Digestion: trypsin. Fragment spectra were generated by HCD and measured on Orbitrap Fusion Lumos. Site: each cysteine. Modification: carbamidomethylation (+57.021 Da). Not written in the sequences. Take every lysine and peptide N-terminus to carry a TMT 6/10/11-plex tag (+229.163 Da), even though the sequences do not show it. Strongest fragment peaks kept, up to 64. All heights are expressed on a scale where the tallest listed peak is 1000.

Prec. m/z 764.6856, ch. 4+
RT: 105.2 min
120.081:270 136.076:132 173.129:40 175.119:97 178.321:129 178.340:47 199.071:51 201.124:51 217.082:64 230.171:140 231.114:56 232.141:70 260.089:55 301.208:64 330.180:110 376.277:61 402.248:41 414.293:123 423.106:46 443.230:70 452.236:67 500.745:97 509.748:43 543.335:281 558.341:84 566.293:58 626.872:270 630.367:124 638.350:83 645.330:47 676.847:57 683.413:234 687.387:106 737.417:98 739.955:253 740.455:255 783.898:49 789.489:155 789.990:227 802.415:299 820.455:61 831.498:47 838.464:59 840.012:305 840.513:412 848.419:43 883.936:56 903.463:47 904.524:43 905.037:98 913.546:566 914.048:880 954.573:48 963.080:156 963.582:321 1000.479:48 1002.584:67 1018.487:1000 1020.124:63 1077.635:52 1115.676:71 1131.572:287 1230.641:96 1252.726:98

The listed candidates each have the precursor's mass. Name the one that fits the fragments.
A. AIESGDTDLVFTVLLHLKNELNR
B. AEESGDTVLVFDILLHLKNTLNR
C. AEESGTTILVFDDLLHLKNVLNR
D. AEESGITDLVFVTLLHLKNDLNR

A

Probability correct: 99%
Assigned peaks:
175.119 → y1
402.248 → y3
645.330 → y5
1002.584 → y6
1115.676 → y7
558.341 → y7++
1252.726 → y8
626.872 → y8++
683.413 → y9++
739.955 → y10++
789.489 → y11++
840.012 → y12++
913.546 → y13++
963.080 → y14++
838.464 → y20+++
301.208 → b1
414.293 → b2
543.335 → b3
630.367 → b4
687.387 → b5
802.415 → b6
903.463 → b7
1018.487 → b8
1131.572 → b9
1230.641 → b10
831.498 → y12-NH3++
905.037 → y13-NH3++
954.573 → y14-NH3++
1000.479 → b8-H2O
173.129 → internal TV-CO
199.071 → internal ES-H2O
201.124 → internal TV
217.082 → internal ES
260.089 → internal SGD
120.081 → Imm-F
230.171 → cleaved tag
740.455 → y10++ 13C
789.990 → y11++ 13C
840.513 → y12++ 13C
914.048 → y13++ 13C
963.582 → y14++ 13C